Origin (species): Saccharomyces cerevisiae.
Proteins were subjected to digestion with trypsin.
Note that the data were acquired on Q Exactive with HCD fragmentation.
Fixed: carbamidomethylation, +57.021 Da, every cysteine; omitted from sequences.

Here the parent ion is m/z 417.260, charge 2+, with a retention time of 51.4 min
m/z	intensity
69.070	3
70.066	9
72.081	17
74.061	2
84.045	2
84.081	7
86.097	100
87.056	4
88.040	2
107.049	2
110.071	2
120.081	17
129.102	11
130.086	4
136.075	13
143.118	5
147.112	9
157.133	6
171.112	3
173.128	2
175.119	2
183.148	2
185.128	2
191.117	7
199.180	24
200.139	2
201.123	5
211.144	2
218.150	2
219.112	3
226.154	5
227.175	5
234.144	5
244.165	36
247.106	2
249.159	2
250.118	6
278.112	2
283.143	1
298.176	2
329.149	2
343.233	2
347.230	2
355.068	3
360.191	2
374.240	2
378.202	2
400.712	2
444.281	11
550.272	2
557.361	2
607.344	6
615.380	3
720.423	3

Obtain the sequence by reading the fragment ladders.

Precursor m/z 417.260 at 2+ works out to 832.505 Da neutral mass.

For the y series, read from the C-terminus and start from water plus a proton (19.018):
y1 147.112: +128.094 = K
y2 244.165: +97.053 = P
y3 343.233: +99.068 = V
y4 444.281: +101.048 = T
y5 607.344: +163.063 = Y
y6 720.423: +113.079 = L/I
The whole peptide (MH+) lies 113.09 above the last y ion, matching L/I

The matched sequence, ILYTVPK, has a theoretical mass of 832.506 Da. The mass differences alone cannot distinguish L from I.

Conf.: almost certain
Identified fragments:
70.066 → imm P
72.081 → imm V
74.061 → imm T
84.081 → imm K-17
86.097 → imm L/I
129.102 → y1-18
130.086 → y1-17
136.075 → imm Y
147.112 → y1
173.128 → internal TV-28
199.180 → a2
201.123 → internal TV
226.154 → y2-18
227.175 → b2
244.165 → y2
298.176 → internal TVP
343.233 → y3
360.191 → internal LYT-18
378.202 → internal LYT
444.281 → y4
607.344 → y5
720.423 → y6